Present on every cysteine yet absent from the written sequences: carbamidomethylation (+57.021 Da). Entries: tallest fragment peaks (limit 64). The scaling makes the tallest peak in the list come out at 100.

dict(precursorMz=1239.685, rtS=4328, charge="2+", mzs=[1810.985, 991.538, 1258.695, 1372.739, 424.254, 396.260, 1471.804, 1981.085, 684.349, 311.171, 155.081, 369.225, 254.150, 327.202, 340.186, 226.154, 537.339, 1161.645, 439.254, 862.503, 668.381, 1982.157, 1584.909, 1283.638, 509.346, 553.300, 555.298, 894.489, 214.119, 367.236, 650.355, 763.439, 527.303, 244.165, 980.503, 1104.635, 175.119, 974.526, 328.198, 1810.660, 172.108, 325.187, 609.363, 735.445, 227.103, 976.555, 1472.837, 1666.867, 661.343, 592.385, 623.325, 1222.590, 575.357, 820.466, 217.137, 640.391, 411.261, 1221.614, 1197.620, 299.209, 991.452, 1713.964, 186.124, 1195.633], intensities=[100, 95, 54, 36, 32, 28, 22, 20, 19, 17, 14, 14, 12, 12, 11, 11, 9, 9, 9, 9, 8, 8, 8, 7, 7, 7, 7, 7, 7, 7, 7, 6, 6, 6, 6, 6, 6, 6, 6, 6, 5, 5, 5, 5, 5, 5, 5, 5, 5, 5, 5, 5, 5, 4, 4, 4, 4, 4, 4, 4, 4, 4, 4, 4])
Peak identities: 175.12 y1 +R, 369.23 y3 +PP, 684.35 y6 +PSM, 991.54 y9 +PPL, 1104.64 y10 +L, 1161.65 y11 +G, 1258.70 y12 +P, 1372.74 y13 +N, 1471.80 y14 +V, 1810.99 y17 +PEL, 1981.09 y19 +GL, 555.30 b6, 668.38 b7 +L, 974.53 y9-NH3, 217.14 a2, 527.30 a6, 155.08 int PG, 186.12 int VN-CO, 214.12 int VN, 227.10 int PE, 254.15 int PGV, 311.17 int VNP, 327.20 int LVN, 340.19 int LPE, 367.24 int VGLP, 424.25 int LVNP, 439.25 int PELV, 553.30 int PELVN, 575.36 int PGLPPL, 623.33 int PPLPSM, 650.36 int PELVNP
Rank 1: IMPGVGLPELVNPGLPPLPSMPPR
Posterior probability: 99%
Chemical formula: C114H188N28O29S2; Theoretical neutral mass: 2477.3538 Da; Explained intensity: 73%; Backbone bonds with an ion: 12 of 23; Protein match: Golgi reassembly-stacking protein 2 (GORASP2, Q9H8Y8); Location: 327-350; Measured neutral mass: 2477.355 Da; Stretches of unproven order: I1-V5, P8-L10, P16-L18, P19-M21

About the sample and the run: Sampled organism(s): Homo sapiens. Sample conditions: clinical group: histologically normal; time: adult; material: monocytes; extract: basic reversed-phase peptide fractionation; method: basic reversed-phase fractionation, LTQ Orbitrap Elite; fraction: 06. Fragmented by HCD.